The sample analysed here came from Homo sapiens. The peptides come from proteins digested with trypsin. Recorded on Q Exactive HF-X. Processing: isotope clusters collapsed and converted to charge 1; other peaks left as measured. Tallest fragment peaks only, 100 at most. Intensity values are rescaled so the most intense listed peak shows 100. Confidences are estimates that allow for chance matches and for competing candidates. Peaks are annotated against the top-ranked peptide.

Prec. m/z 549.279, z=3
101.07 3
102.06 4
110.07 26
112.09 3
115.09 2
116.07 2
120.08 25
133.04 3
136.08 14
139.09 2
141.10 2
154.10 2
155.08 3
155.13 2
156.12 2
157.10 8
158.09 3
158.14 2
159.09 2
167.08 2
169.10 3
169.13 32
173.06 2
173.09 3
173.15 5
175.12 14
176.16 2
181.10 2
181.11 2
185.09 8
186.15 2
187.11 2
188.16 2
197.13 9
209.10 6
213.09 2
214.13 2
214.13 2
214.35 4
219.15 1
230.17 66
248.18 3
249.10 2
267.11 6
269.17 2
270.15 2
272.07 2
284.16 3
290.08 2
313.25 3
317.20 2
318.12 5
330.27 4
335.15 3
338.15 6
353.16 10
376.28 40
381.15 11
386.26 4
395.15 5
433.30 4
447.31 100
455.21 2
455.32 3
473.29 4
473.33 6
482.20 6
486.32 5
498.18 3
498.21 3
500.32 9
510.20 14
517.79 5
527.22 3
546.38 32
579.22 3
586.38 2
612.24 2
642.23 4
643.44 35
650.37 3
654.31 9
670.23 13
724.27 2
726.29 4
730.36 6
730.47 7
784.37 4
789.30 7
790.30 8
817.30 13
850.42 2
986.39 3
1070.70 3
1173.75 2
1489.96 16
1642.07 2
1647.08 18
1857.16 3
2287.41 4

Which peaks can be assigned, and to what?
102.06 Imm-E | 110.07 Imm-H | 120.08 Imm-F | 133.04 Imm-C(cam) | 157.10 int(SP-CO) | 167.08 int(SP-H2O) | 169.10 int(VS-H2O) | 169.13 int(PV-CO) | 173.06 b2 | 181.11 int(AH-CO) | 185.09 int(SP) | 187.11 int(VS) | 197.13 int(PV) | 209.10 int(AH) | 230.17 whole tag | 249.10 int(HE-H2O) | 267.11 int(HE) | 272.07 int(EC[+57.0215]-H2O) | 284.16 int(VSP) | 290.08 int(EC[+57.0215]) | 338.15 int(AHE) | 353.16 a4 | 376.28 y1 | 381.15 b4 | 447.31 y2 | 482.20 a5 | 498.18 int(AHEC[+57.0215]) | 510.20 b5 | 546.38 y3 | 642.23 a6 | 643.44 y4 | 670.23 b6 | 730.47 y5 | 789.30 a7 | 817.30 b7

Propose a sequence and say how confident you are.
GDAHEC[+57.0215]FVSPVAK[+229.1629]
Confidence: 0.99